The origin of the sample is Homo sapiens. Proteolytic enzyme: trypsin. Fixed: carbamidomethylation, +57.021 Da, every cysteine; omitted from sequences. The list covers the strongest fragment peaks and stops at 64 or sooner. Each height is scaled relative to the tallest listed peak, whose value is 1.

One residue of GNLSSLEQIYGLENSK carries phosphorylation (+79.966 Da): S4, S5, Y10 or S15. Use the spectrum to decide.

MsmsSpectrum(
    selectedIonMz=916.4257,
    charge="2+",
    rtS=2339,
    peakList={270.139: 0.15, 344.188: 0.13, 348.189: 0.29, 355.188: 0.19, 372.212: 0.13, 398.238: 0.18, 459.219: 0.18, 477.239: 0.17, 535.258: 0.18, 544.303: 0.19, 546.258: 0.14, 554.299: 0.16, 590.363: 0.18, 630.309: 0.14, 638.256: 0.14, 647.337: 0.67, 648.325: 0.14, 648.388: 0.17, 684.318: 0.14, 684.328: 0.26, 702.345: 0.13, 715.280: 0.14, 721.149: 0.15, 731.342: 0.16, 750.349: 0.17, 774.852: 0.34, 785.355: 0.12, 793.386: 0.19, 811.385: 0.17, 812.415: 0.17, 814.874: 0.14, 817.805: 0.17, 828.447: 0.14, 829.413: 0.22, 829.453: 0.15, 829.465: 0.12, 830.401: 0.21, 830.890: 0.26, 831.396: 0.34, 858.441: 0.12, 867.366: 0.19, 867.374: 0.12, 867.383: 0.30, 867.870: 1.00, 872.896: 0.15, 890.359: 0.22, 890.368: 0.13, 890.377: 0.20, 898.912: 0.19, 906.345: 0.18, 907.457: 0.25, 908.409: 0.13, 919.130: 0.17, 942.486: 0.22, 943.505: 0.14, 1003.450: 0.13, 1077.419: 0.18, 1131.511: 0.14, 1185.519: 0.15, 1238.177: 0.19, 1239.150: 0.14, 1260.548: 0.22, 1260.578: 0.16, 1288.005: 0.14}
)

b8+ at 829.413, b9+ at 942.486 and y10+ at 1260.548 will fit Y10 but will not fit S5. Fits Y10, not S15: y3+ at 348.189, y4+ at 477.239 and y6+ at 647.337. It is Y10, and not S4, that fits b8+ at 829.413, b9+ at 942.486 and y10+ at 1260.548. Site: Y10. Peptide: GNLSSLEQIY(ph)GLENSK.

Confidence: confident, 99%
Marked peaks:
- 348.189: y3+
- 477.239: y4+
- 647.337: y6+
- 890.368: y7+
- 1003.450: y8+
- 1131.511: y9+
- 1260.548: y10+
- 830.890: y14++
- 459.219: b5+
- 829.413: b8+
- 942.486: b9+
- 1185.519: b10+
- 630.309: y6-NH3+
- 554.299: b6-H2O+
- 684.318: b7-NH3+
- 811.385: b8-H2O+
- 831.396: y14++ iso1